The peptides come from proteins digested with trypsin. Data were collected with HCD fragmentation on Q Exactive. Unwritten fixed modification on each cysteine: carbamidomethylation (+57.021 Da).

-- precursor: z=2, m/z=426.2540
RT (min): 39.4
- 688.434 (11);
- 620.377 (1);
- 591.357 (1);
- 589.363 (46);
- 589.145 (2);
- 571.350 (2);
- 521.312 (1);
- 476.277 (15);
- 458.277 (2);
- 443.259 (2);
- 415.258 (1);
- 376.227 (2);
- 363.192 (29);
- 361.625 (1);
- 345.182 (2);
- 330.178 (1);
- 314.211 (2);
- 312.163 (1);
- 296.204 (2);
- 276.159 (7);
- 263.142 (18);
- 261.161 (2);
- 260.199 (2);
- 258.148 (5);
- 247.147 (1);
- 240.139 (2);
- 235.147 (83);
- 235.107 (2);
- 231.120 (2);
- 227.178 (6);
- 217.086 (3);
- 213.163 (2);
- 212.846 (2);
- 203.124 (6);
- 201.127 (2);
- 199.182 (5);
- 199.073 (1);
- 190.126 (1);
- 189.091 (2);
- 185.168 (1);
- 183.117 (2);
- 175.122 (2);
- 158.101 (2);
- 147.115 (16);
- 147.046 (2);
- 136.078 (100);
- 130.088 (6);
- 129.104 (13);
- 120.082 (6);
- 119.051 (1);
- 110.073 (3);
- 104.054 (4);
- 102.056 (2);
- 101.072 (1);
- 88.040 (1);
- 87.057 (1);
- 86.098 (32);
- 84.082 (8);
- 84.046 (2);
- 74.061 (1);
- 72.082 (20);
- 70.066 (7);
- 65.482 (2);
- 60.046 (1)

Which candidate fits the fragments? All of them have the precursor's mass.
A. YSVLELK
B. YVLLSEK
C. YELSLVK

B (YVLLSEK).

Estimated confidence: 99%
Identified fragments:
147.115 → y_1
276.159 → y_2
363.192 → y_3
476.277 → y_4
589.363 → y_5
688.434 → y_6
263.142 → b_2
376.227 → b_3
129.104 → y_1-H2O
130.088 → y_1-NH3
258.148 → y_2-H2O
345.182 → y_3-H2O
571.350 → y_5-H2O
235.147 → a_2
183.117 → int(LS-H2O)
185.168 → int(VL-CO)
189.091 → int(SE-CO)
199.073 → int(SE-H2O)
199.182 → int(LL-CO)
201.127 → int(LS)
213.163 → int(VL)
217.086 → int(SE)
227.178 → int(LL)
314.211 → int(LLS)
443.259 → int(LLSE)
60.046 → imm S
72.082 → imm V
84.046 → imm E-H2O
84.082 → imm K-NH3
86.098 → imm L/I
102.056 → imm E
136.078 → imm Y